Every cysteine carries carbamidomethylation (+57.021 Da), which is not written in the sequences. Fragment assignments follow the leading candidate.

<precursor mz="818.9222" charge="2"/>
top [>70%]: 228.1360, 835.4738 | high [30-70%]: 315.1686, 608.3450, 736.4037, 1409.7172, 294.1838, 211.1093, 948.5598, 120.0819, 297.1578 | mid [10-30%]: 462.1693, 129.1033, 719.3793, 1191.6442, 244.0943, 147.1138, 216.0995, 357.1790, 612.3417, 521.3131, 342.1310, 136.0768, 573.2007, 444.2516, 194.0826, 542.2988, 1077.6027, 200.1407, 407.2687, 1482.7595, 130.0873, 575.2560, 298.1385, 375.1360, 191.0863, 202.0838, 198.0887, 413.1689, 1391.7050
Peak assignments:
120.0819	imm(F)
129.1033	y1-H2O
130.0873	y1-NH3
147.1138	y1
198.0887	internal QS-H2O
200.1407	a2
202.0838	internal SN
211.1093	b2-NH3
216.0995	internal QS
228.1360	b2
244.0943	internal NE
294.1838	y2
297.1578	b3-H2O
298.1385	b3-NH3
315.1686	b3
357.1790	internal NEI
375.1360	internal MNE
407.2687	y3
462.1693	internal SMNE
521.3131	y4
608.3450	y5
719.3793	y6-NH3
736.4037	y6
835.4738	y7
948.5598	y8
1077.6027	y9
1191.6442	y10
1391.7050	y12-H2O
1409.7172	y12
Proposed peptide: VQSMNEIVQSNLFK
Confidence: 0.99
PTMs: none
Intensity explained: 85%
Taxon: Homo sapiens
Neutral mass: 1635.830 Da

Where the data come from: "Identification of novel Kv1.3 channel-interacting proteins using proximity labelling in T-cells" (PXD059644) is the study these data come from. Origin (species): Homo sapiens. Peptides were generated by digestion with trypsin. The experiment used Q Exactive as its mass spectrometer. Where isotope peaks gave a fragment's charge, it was converted to its singly charged m/z.